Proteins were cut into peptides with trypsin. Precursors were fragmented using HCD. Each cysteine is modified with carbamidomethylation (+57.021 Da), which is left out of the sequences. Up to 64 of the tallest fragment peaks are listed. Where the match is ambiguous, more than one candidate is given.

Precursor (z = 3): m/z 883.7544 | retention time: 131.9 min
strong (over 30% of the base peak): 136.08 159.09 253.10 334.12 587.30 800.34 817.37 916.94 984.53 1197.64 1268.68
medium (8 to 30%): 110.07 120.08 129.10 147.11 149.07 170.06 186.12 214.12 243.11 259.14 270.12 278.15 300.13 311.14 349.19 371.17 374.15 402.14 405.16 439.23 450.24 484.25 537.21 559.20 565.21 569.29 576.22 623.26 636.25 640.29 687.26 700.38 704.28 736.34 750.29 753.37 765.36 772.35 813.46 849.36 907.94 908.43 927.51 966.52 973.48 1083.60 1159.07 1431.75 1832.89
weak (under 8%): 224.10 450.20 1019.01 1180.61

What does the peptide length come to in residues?
24 residues long.

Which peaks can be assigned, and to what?
immonium H 110.07; y1-18 129.10; immonium Y 136.08; y1 147.11; immonium W 159.09; int. NV-28 186.12; int. NV 214.12; int. NQ 243.11; b2-64 270.12; y2 278.15; int. GNQ 300.13; b2 334.12; y3 349.19; int. AGNQ 371.17; int. PSGC 402.14; b3 405.16; y4 450.24; y9-17^2 484.25; b5-17 559.20; int. PSGCY 565.21; y5-18 569.29; b5 576.22; y5 587.30; int. PSGCYA 636.25; b6-64 640.29; b6-17 687.26; y6 700.38; b6 704.28; b7-64 753.37; b7-17 800.34; y7 813.46; b7 817.37; y17-18^2 907.94; y17-17^2 908.43; y17^2 916.94; y8 927.51; y9-18 966.52; y18^2 973.48; y9 984.53; y10 1083.60; y11-17 1180.61; y11 1197.64; y12 1268.68; y13 1431.75; y17 1832.89

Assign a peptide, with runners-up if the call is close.
WM(ox)AGNQLPSGCYANVGNLLHTAMK
ID confidence: very high, 99%

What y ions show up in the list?
y1, y2, y3, y4, y5, y6, y7, y8, y9, y10, y11, y12, y13, y17 and y18.